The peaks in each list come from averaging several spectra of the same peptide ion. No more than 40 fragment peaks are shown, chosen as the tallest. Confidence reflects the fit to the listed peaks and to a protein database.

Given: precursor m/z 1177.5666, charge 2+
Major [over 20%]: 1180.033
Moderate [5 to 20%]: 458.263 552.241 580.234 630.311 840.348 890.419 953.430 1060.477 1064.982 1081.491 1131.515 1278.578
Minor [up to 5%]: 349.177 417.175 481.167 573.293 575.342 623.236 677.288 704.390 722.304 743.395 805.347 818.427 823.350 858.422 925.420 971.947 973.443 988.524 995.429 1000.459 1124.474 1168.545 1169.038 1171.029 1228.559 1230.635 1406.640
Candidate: GYSWEVTTAEGGQGLNELLSSR
ID confidence: 0.90
Modifications: none
Explained intensity: 11%
Order not shown by the fragments: G1-E5, T8-A9, G11-Q13, G14-L15, S20-R22
Annotation:
349.18  y3+
575.34  y5+
623.24  b5+
704.39  y6+
722.30  b6+
805.35  b7-H2O+
818.43  y7+
823.35  b7+
988.52  y9+
995.43  b9+
1124.47  b10+
1168.55  parent-H2O++
1169.04  parent-NH3++
1230.64  y12+

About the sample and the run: The sample comes from Zea mays. The method of fragmentation was CID.